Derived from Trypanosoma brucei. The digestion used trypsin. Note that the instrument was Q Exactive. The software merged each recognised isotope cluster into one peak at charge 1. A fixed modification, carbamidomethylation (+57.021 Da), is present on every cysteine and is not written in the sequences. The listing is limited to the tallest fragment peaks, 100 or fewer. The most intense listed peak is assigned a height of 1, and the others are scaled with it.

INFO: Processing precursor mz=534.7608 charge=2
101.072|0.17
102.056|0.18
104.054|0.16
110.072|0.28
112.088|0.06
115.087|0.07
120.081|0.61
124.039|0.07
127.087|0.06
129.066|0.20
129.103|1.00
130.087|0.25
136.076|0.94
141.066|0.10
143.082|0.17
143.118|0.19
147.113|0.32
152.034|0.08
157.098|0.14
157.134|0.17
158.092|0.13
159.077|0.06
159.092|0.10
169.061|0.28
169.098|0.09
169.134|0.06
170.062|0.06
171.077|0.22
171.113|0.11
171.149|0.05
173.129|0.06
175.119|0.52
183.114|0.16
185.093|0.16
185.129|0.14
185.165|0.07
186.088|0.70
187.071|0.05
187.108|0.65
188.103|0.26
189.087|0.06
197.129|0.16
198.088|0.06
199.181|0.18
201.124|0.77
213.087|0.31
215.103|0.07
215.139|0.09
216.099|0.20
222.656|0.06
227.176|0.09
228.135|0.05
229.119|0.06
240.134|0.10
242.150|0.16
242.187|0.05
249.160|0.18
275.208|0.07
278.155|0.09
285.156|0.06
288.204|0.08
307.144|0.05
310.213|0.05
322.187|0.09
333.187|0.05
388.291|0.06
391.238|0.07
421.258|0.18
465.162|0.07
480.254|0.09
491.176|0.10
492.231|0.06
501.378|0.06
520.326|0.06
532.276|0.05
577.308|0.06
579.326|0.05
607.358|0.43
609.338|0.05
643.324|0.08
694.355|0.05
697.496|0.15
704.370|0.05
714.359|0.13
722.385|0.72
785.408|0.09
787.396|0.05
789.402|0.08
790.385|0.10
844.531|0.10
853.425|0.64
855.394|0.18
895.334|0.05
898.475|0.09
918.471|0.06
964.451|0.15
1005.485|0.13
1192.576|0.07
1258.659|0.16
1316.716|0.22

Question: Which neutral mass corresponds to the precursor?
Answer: The value is 1067.507 Da, the product of (m/z − 1.00728) and 2.

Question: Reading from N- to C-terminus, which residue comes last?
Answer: Arginine (R)

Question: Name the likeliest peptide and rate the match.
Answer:
* NTMDSVVFR [99%]

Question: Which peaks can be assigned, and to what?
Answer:
ion	m/z
imm(M)	104.054
imm(R-NH3)	112.088
imm(F)	120.081
y1-NH3	158.092
y1	175.119
a2	188.103
b2-H2O	198.088
b2	216.099
y2	322.187
y3	421.258
y4	520.326
y5	607.358
y6-H2O	704.370
y6	722.385
y7	853.425

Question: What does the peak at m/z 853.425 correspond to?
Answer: That peak, m/z 853.425, is y7: the last 7 residues (MDSVVFR), charge 1+.

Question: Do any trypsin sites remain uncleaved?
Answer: Missed cleavages: none.